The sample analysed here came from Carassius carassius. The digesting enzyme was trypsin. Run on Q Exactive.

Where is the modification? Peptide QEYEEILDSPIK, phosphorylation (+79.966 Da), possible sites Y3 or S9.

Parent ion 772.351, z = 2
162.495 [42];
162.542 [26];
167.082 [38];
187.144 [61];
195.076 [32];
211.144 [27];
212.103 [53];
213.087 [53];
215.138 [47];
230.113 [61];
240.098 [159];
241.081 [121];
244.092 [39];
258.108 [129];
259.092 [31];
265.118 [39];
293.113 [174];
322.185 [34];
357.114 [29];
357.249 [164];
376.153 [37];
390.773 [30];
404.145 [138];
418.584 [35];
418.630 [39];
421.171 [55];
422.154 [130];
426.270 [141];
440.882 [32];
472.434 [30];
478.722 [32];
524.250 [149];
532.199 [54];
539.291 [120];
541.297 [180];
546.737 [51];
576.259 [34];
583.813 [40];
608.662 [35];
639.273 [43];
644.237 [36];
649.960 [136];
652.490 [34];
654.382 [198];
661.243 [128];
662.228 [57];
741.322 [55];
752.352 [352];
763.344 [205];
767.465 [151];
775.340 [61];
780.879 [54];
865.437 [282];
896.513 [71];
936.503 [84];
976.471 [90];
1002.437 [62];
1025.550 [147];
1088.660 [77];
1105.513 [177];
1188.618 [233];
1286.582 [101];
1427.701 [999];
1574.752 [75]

Site assignment: S9 (QEYEEILDS[+79.9663]PIK). ion(s): y4 at 524.250, y6 at 752.352 and y7 at 865.437 | fits: S9 | does not fit: Y3.

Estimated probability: 0.99
Identified fragments: internal PI 211.144 | a2 230.113 | b2-H2O 240.098 | b2-NH3 241.081 | b2 258.108 | internal EE 259.092 | internal EY-CO 265.118 | internal EY 293.113 | y3 357.249 | b3-NH3 404.145 | b3 421.171 | internal EYE 422.154 | y4-H3PO4 426.270 | y4 524.250 | b4-H2O 532.199 | y5-H3PO4 541.297 | y5 639.273 | y6-H3PO4 654.382 | b5-H2O 661.243 | b5-NH3 662.228 | y6 752.352 | prec-H2O++ 763.344 | y7-H3PO4 767.465 | y7 865.437 | y8-H3PO4 896.513 | y8-H2O 976.471 | b8-H2O 1002.437 | y9-H3PO4 1025.550 | y9-H2O 1105.513 | y10-H3PO4 1188.618 | y10 1286.582